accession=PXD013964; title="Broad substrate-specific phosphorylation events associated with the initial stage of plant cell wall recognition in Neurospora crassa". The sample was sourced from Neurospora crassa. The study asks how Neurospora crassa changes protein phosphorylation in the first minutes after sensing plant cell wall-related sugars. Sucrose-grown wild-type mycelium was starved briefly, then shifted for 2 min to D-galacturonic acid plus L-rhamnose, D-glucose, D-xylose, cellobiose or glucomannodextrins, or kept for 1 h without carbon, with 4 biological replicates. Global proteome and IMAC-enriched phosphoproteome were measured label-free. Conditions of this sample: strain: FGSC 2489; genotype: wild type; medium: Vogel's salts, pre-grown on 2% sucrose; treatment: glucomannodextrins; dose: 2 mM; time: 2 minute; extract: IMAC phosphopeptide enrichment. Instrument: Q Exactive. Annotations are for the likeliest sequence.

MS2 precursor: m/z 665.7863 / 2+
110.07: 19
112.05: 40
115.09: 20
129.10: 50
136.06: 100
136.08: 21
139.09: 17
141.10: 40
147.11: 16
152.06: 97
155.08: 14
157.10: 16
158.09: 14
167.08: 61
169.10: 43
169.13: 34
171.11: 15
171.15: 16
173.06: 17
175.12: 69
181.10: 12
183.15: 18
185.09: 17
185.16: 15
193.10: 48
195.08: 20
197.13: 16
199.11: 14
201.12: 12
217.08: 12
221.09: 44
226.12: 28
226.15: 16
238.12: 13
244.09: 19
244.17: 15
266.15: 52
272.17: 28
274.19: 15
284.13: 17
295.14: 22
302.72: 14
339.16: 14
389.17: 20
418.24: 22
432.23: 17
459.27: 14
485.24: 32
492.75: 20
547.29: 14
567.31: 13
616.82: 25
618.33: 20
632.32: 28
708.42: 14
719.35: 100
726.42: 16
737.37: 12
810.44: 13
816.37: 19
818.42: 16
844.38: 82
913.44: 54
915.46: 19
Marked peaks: 136.08: Imm-Y; 158.09: y1-17; 175.12: y1; 193.10: a2; 221.09: b2; 418.24: y4; 547.29: y5; 618.33: y6; 816.37: y8-98; 913.44: y9-98
Proposed peptide: GYVPS(+79.97)EAEAATR
ID confidence: almost certain, 99%
Other candidates: none
Mods: phosphorylation on S5
Molecular formula: C53H84N15O23P
Precursor error: -1.6 ppm
Explained intensity: 18%
Stretches of unproven order: G1-Y2, V3-E6, A9-T11